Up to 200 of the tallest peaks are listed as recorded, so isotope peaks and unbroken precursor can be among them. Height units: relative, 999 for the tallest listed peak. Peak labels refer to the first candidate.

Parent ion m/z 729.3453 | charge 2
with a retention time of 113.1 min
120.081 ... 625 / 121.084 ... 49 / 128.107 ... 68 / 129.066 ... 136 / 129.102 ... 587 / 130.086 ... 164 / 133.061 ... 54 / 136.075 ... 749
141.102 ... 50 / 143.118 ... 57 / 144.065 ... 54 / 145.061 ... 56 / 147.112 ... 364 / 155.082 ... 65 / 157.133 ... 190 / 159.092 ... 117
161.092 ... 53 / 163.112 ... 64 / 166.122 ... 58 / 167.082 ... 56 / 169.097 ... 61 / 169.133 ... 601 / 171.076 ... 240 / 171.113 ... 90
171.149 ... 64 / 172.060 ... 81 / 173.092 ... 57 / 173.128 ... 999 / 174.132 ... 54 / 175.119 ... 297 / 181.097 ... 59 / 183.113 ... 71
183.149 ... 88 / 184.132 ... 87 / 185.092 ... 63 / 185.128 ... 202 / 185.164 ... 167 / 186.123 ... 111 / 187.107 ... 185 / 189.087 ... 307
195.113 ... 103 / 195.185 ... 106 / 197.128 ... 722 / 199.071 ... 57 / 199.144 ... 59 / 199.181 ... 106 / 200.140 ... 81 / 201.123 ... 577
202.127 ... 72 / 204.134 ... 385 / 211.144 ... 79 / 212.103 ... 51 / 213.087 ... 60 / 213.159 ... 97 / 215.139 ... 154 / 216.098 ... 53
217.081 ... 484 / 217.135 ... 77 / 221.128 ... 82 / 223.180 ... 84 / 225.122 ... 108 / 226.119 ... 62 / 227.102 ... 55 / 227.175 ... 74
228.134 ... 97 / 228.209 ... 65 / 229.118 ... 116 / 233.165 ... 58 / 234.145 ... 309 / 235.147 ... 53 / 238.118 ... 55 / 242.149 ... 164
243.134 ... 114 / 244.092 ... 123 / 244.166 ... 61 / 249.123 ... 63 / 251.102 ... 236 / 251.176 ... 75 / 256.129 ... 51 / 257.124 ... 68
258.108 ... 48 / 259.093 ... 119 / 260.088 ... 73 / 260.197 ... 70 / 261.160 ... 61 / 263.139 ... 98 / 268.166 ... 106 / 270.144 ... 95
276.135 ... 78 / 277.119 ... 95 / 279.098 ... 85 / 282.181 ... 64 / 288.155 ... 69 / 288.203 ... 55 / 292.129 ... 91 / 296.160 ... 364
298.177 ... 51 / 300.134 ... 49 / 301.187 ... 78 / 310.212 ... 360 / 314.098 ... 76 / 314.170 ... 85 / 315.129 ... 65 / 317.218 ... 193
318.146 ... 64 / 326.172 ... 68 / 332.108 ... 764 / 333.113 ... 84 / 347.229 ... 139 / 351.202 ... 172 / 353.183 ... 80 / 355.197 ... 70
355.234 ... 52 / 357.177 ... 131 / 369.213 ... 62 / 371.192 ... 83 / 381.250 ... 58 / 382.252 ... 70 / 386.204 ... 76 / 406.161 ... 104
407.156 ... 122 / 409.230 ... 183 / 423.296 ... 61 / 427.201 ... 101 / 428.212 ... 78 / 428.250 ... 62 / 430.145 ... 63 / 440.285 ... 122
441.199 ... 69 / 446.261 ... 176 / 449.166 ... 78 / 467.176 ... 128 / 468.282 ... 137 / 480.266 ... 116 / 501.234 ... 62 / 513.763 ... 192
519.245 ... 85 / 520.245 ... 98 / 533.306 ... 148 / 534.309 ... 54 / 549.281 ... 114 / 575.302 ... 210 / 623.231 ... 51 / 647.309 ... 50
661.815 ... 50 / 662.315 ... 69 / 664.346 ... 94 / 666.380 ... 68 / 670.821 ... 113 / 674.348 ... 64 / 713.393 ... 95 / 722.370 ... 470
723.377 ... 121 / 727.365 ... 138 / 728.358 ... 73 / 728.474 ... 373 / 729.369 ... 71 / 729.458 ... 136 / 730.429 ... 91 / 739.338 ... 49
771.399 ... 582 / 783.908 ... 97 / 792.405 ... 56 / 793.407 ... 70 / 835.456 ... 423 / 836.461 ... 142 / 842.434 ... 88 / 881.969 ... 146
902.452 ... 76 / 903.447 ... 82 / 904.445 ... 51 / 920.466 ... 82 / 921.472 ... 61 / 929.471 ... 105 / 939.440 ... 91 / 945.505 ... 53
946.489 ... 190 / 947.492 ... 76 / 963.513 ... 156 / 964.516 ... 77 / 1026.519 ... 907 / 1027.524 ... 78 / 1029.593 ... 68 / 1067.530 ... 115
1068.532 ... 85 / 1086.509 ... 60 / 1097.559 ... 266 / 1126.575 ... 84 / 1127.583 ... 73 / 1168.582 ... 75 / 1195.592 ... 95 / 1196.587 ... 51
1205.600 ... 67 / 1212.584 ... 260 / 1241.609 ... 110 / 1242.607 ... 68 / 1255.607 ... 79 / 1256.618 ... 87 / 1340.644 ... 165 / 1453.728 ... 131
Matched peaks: b3 332.108; imm. Y 136.075; imm. F 120.081; y1-H2O 129.102; b2 217.081; y6 722.370; y7 835.456; y2 204.134; y1 147.112; a2 189.087; y5 575.302; y3 317.218; y8-NH3 946.489; y2-NH3 187.107; y7-H2O++ 409.230; y4 446.261; y1-NH3 130.086; y8 963.513; y7 iso1 836.461; int. DYQ 407.156; y6 iso1 723.377; y2-H2O 186.123; y10 1241.609; int. FEE 406.161; int. LFEE 519.245; b3 iso1 333.113; y9 1126.575; y8 iso1 964.516; y8-NH3 iso1 947.492; b3-H2O 314.098; y9 iso1 1127.583; y10 iso1 1242.607; y4-H2O 428.250; b2-H2O 199.071; y8-H2O 945.505; b5 623.231; imm. F iso1 121.084
Plausible peptides:
1. TDDYQLFEELGK | 99%
PTMs: none
Precursor mass error: +2.6 ppm
Share of listed intensity explained: 29%
Bonds covered: 10 of 11
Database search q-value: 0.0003
Protein: Calcium/calmodulin-dependent protein kinase type II subunit gamma (CAMK2G, Q13555)
Precursor neutral mass: 1456.676 Da
Order taken from the database: T1-D2

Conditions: Sampled organism(s): Homo sapiens. Recorded for this sample: strain: MOLM-14; material: cells; genotype: NRAS G12C; extract: multiplexed kinase inhibitor bead enrichment. The proteins had been digested by trypsin. MS/MS on Q Exactive HF, fragmentation by HCD.